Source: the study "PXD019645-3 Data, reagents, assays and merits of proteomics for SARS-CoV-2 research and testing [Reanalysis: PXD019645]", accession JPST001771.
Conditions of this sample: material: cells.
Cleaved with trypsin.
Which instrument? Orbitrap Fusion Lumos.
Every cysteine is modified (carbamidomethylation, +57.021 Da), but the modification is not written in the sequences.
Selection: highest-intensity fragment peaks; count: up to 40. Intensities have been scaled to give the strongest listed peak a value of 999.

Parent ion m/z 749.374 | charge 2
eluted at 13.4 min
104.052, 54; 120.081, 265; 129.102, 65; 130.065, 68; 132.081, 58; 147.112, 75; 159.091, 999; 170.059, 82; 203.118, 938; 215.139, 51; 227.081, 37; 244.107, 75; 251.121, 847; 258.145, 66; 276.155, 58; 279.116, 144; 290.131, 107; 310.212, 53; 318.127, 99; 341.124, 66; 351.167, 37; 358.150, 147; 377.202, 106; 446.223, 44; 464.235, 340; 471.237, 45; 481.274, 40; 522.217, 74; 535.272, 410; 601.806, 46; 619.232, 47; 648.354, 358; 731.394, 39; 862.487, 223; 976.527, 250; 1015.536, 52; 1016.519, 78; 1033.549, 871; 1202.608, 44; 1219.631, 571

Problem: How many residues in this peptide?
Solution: A total of 13 residues.

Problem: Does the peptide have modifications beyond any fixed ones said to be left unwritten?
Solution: None to report.

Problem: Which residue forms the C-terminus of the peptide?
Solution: It is lysine (K).

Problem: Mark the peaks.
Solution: 147.112 = y(1)+ +K | 276.155 = y(2)+ +E | 377.202 = y(3)+ +T | 464.235 = y(4)+ +S | 535.272 = y(5)+ +A | 648.354 = y(6)+ +L | 862.487 = y(8)+ +LT | 976.527 = y(9)+ +N | 1033.549 = y(10)+ +G | 1219.631 = y(11)+ +W | 279.116 = b(2)+ +FM | 522.217 = b(4)+ +WG | 129.102 = y(1)-H2O+ | 258.145 = y(2)-H2O+ | 446.223 = y(4)-H2O+ | 731.394 = y(7)-H2O+ | 1015.536 = y(10)-H2O+ | 1202.608 = y(11)-NH3+ | 601.806 = y(11)-NH3++ | 619.232 = b(5)-NH3+ | 251.121 = a(2)+ | 215.139 = int LT | 244.107 = int WG | 290.131 = int MW-CO | 318.127 = int MW | 358.150 = int WGN | 471.237 = int WGNL | 104.052 = Imm-M | 120.081 = Imm-F | 159.091 = Imm-W

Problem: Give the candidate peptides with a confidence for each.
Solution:
1. FMWGNLTLASTEK | confident, 99%

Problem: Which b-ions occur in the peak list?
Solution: b2 and b4.

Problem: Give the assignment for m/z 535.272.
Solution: The peak at m/z 535.272 comes from y(5)+, that is, the last 5 residues (ASTEK), charge 1+.

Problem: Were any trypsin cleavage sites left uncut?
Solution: There are none.